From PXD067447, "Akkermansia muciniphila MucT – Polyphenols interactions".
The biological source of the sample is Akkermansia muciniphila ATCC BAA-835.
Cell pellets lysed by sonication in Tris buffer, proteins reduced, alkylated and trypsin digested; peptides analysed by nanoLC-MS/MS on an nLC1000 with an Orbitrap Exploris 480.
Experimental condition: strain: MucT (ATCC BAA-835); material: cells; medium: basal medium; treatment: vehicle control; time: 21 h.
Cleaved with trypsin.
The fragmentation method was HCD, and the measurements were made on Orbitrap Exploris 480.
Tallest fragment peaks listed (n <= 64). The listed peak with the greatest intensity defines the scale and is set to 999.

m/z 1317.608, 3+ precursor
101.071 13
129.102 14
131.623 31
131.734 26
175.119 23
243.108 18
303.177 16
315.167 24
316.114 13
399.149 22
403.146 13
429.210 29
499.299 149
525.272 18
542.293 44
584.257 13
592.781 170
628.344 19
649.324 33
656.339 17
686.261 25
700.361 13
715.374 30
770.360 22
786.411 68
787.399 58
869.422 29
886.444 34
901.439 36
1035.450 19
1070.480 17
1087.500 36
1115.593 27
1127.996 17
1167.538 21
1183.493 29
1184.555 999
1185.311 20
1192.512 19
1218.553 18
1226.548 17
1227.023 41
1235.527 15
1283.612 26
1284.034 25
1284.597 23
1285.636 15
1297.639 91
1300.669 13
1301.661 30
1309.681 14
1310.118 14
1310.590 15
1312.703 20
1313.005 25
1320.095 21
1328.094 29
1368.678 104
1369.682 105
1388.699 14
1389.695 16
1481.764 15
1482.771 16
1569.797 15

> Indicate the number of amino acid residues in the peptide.
Peptide length = 37 residues.

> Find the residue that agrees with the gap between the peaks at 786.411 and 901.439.
The residue matching the gap of 115.028 is aspartate (D), residue mass 115.027.

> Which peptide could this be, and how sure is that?
SVQNLNMVKTWSSCSSGEEADESIAIPGEDASEPVQR - firm, 99%

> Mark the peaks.
mz,ion
101.071,imm(Q)
175.119,y1
243.108,QN internal
303.177,y2
315.167,b3
316.114,GEE internal
399.149,PGED internal
403.146,SGEE internal
429.210,b4
499.299,y4
525.272,b5-NH3
542.293,b5
592.781,y11^2
628.344,y5
649.324,y12^2
656.339,b6
715.374,y6
786.411,y7
869.422,b8-NH3
886.444,b8
901.439,y8
1070.480,y10-NH3
1087.500,y10
1115.593,b10
1167.538,y11-NH3
1183.493,b22-NH3^2
1184.555,y11
1227.023,b23-NH3^2
1235.527,b23^2
1297.639,y12
1301.661,b11
1368.678,y13
1369.682,y13+i
1388.699,b12
1389.695,b12+i
1481.764,y14
1482.771,y14+i

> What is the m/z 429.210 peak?
At m/z 429.210: b4, corresponding to the first 4 residues (SVQN), charge 1+.

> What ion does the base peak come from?
The signal at m/z 1184.555 is annotated y11: the last 11 residues (PGEDASEPVQR), charge 1+.

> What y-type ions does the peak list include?
y1, y2, y4, y5, y6, y7, y8, y10, y11, y12, y13 and y14.

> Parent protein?
Uncharacterized protein (Amuc_0513, B2UNY1), residues 88 to 124.